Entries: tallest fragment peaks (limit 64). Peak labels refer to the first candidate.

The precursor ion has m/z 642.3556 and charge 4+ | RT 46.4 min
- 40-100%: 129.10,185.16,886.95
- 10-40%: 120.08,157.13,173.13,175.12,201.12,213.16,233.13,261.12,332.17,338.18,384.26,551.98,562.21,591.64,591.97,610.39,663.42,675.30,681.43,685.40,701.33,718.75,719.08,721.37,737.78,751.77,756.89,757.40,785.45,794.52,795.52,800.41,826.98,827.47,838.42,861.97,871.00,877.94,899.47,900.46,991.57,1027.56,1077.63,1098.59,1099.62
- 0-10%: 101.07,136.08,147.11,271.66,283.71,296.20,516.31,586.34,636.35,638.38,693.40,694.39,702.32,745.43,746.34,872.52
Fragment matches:
* 175.12 = y1 +R
* 338.18 = y2 +Y
* 701.33 = y5 +FSE
* 800.41 = y6 +V
* 899.47 = y7 +V
* 1027.56 = y8 +K
* 1098.59 = y9 +A
* 721.37 = y12^2 +DDL
* 756.89 = y13^2 +A
* 838.42 = y14^2 +Y
* 886.95 = y15^2 +P
* 591.64 = y15^3
* 384.26 = b4
* 681.43 = b7 +PIS
* 794.52 = b8 +L
* 877.94 = y15-H2O^2
* 296.20 = b3-NH3
* 663.42 = b7-H2O
* 157.13 = a2
* 173.13 = internal IS-CO
* 201.12 = internal IS
* 233.13 = internal PY-CO
* 261.12 = internal PY
* 675.30 = internal PYADDL
* 120.08 = immonium F
* 136.08 = immonium Y
* 591.97 = y15^3 iso1
* 757.40 = y13^2 iso1
Top hit: AIKAPISLPYADDLAKVVFSEYR
Confidence in the match: confident
Close rivals: -
Molecular formula: C120H188N28O34 | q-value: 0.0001 | Order not shown by the fragments: A1-A4, P5-S7, D12-L14, F19-E21

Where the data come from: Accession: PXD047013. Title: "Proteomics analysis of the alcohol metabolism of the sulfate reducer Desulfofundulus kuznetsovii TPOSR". Origin (species): Desulfofundulus sp. TPOSR. Conditions of this sample: strain: TPOSR (DSM 110707); genome: GCF_011393055.1; material: cells; treatment: lactate (20 mM) as electron donor; time: mid-exponential phase. The sample was digested using trypsin. Spectra were recorded on Orbitrap Exploris 480 using HCD fragmentation.